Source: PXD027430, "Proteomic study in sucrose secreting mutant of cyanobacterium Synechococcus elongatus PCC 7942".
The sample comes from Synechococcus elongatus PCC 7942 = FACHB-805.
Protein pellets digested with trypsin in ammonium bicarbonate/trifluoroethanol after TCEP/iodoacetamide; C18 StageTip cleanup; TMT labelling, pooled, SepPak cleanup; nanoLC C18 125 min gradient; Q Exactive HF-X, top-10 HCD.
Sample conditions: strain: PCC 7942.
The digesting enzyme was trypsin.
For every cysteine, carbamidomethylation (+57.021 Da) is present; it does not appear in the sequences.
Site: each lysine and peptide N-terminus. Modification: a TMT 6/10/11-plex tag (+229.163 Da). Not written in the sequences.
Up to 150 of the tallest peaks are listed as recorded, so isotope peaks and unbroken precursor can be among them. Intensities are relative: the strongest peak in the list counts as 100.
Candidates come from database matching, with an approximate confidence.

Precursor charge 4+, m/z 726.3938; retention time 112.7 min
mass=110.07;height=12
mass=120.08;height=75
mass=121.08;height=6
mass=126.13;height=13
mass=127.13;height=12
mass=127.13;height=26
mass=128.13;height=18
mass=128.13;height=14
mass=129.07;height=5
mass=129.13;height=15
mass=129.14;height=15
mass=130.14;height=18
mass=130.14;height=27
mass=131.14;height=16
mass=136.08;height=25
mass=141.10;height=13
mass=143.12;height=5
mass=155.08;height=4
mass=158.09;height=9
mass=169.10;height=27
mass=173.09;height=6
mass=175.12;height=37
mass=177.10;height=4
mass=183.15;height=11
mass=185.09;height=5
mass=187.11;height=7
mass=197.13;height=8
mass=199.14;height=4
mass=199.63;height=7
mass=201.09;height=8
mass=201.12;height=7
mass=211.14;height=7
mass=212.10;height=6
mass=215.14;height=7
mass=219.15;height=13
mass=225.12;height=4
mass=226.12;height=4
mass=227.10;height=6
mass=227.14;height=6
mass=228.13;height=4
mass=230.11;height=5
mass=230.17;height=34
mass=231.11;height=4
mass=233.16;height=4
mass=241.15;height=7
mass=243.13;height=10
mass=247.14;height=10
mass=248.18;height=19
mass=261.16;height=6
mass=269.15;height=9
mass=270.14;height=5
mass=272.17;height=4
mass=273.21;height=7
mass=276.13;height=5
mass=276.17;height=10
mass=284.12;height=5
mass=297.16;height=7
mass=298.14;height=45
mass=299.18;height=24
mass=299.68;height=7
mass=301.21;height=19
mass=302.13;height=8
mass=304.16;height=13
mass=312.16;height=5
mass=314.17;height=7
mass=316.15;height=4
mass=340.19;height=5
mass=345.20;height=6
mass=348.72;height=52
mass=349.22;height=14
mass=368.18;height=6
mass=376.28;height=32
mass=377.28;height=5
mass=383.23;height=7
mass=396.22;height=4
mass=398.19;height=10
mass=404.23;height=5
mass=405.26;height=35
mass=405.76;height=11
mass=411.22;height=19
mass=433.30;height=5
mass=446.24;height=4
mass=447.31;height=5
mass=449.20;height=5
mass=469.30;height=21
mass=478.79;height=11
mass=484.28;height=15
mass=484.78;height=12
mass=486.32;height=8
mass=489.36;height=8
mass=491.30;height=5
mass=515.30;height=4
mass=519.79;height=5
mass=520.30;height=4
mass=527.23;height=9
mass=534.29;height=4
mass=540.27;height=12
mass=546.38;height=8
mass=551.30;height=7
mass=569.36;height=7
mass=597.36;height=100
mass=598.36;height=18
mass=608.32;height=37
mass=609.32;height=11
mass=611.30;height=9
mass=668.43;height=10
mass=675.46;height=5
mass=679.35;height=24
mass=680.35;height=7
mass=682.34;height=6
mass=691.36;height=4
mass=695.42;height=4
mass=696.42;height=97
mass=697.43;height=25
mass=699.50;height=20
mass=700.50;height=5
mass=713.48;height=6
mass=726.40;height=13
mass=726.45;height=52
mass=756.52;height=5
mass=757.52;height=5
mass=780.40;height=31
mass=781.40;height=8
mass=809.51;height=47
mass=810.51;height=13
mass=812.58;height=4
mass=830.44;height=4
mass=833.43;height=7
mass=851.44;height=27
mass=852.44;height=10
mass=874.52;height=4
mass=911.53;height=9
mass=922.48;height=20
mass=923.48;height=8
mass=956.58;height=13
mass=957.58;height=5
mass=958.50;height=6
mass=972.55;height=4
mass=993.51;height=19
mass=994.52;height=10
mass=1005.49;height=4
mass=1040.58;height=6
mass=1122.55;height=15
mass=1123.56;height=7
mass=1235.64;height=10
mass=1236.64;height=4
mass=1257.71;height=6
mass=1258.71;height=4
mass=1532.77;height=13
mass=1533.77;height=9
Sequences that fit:
* APAQVLFVSDIPAELEAAATAGFQTR 0.99
Modifications: only the fixed ones; Molecular formula: C128[13C]4H209N32[15N]O40; Theoretical neutral mass: 2901.5439 Da; Precursor error: +0.8 ppm; Share of listed intensity explained: 67%; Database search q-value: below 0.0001; Protein match: Enolase-phosphatase E1 (mtnC, Q31LP5); Protein positions: 189-214; Order not fixed by the main ion series: P2-A3, V8-D10, P12-E14
What each peak is:
y1: 175.12
y2: 276.17
y3: 404.23
y4: 551.30
y5: 608.32
y6: 679.35
y7: 780.40
y8: 851.44
y9: 922.48
y10: 993.51
y11: 1122.55
y12: 1235.64
y15: 1532.77
y23^4+: 609.32
b1: 301.21
b3: 469.30
b4: 597.36
b5: 696.42
b6: 809.51
b7: 956.58
b10: 1257.71
y1-17: 158.09
y8-18: 833.43
a1: 273.21
a4: 569.36
a5: 668.43
internal-AG: 129.07
internal-PA-28: 141.10
internal-AT-18: 155.08
internal-PA: 169.10
internal-AT: 173.09
internal-IP-28: 183.15
internal-VS: 187.11
internal-AE: 201.09
internal-IP: 211.14
internal-QT-18: 212.10
internal-EL-28: 215.14
internal-FV-28: 219.15
internal-EL-18: 225.12
internal-QV: 228.13
internal-QT: 230.11
internal-LF-28: 233.16
internal-EL: 243.13
internal-FV: 247.14
internal-LF: 261.16
internal-FQ: 276.13
internal-VSD-18: 284.12
internal-PAQ: 297.16
internal-PAE: 298.14
internal-VSD: 302.13
internal-AEL: 314.17
internal-SDI: 316.15
internal-PAQV: 396.22
internal-IPAE: 411.22
internal-FVSD: 449.20
internal-PAELE: 540.27
internal-PAELEA: 611.30
Imm-F: 120.08
intact tag: 230.17
reporter: 126.13
reporter: 127.13
reporter: 127.13
reporter: 128.13
reporter: 128.13
reporter: 129.13
reporter: 129.14
reporter: 130.14
reporter: 130.14
reporter: 131.14
Imm-F M+1: 121.08
b4 M+1: 598.36
y6 M+1: 680.35
b5 M+1: 697.43
y7 M+1: 781.40
b6 M+1: 810.51
y8 M+1: 852.44
y9 M+1: 923.48
b7 M+1: 957.58
y10 M+1: 994.52
y11 M+1: 1123.56
y12 M+1: 1236.64
b10 M+1: 1258.71
y15 M+1: 1533.77